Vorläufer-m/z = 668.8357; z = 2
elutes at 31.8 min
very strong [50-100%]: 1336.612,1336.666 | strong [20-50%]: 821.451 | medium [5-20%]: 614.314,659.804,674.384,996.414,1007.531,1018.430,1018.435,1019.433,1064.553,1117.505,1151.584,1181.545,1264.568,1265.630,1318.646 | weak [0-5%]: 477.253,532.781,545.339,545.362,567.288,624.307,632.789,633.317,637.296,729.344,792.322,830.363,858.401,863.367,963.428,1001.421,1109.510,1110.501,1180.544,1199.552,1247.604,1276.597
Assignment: ANSGWFEELKR (prob. 99%)
Mods: none | Theoretical neutral mass: 1335.6571 Da | Matched intensity: 44% | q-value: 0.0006 | Measured neutral mass: 1335.657 Da | Order not shown by the fragments: E8-R11
Marked peaks:
532.781 → y8++
545.339 → y4
567.288 → y9-H2O++
624.307 → y10-H2O++
633.317 → y10++
674.384 → y5
821.451 → y6
1007.531 → y7
1064.553 → y8
1151.584 → y9
1265.630 → y10
1336.666 → precursor

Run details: Conditions of this sample: organism: Oncorhynchus mykiss. Enzymatic digestion was performed using trypsin. These spectra were measured on timsTOF Pro.